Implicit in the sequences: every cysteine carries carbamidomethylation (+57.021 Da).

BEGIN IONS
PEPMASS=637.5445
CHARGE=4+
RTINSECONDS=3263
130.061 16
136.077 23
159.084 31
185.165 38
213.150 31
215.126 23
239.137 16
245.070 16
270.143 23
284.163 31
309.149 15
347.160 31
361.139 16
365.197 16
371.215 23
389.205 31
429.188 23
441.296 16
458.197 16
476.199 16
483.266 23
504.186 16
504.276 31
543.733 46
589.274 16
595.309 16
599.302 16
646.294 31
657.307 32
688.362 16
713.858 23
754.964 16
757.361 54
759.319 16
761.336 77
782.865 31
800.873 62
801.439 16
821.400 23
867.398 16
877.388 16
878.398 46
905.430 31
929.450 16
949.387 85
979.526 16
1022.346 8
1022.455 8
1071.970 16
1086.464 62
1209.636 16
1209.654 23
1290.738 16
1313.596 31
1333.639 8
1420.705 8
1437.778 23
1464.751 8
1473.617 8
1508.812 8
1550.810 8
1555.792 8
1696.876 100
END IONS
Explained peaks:
y8+: 949.387
y9+ +H: 1086.464
y9++: 543.733
y11+ +VQ: 1313.596
y11++: 657.307
y13++ +SI: 757.361
y14++ +S: 800.873
b7+: 761.336
b12+: 1333.639
y4-H2O+: 458.197
immonium Y: 136.077
Peptide call: KEPGAYDWSSIVQHACELEGDR (strong, 90%)
Mods: only the fixed ones
Theoretical neutral mass: 2546.1496 Da
Precursor error: -0.3 ppm
Bond coverage: 7 of 21
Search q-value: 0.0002
Precursor neutral mass: 2546.149 Da

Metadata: The sample was digested using trypsin.